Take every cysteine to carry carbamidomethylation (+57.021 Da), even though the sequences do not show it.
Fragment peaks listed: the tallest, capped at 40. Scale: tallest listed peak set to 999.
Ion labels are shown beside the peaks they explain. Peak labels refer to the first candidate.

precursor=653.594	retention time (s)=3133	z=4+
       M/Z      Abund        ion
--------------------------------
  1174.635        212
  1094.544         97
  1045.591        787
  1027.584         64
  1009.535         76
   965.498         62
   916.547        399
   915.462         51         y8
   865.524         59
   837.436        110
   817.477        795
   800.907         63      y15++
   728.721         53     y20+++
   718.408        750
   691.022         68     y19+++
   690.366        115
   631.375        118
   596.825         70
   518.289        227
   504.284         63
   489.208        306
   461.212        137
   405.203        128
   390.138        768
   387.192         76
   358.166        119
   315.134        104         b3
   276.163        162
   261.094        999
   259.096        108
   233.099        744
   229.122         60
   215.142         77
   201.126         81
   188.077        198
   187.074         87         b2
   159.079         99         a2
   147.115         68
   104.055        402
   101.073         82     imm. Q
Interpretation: DAQLLLEDIGGKENISAVTHCATR
ID confidence: very likely, 90%
Formula: C109H183N33O39S | Backbone bonds with an ion: 6 of 23 | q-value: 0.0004 | Observed mass: 2610.347 Da

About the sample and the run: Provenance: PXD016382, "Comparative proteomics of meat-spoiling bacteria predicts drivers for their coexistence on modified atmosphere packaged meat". Digest: trypsin. For these measurements the instrument was Q Exactive HF-X and fragmentation was done by HCD.